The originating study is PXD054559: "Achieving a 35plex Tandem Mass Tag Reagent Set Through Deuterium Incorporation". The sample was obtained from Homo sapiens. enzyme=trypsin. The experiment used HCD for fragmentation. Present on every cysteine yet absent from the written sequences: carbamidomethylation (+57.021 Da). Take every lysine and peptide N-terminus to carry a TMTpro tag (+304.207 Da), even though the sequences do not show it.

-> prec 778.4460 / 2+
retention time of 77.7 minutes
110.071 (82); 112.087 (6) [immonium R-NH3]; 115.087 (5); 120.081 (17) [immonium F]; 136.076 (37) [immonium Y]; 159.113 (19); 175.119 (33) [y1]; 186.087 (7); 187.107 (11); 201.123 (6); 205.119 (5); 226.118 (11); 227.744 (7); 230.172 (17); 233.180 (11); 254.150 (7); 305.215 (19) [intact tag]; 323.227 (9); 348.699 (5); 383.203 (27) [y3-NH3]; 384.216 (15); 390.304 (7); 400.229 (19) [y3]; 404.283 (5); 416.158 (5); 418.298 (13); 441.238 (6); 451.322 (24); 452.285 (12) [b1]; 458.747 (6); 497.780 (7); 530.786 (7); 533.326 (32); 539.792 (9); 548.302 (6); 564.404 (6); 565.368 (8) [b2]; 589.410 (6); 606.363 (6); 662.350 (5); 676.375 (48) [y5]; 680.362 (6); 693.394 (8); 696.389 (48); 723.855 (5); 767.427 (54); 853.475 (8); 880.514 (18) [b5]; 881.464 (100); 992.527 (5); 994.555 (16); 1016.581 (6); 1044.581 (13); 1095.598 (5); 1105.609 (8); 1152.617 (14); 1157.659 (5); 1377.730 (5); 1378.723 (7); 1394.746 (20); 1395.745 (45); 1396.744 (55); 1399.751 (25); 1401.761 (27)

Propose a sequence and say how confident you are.
FLSLDYIPQR
Estimated probability: 0.98

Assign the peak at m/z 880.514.
The annotation at m/z 880.514 is b5, which stands for the first 5 residues (FLSLD), charge 1+.

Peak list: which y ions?
y1, y3 and y5.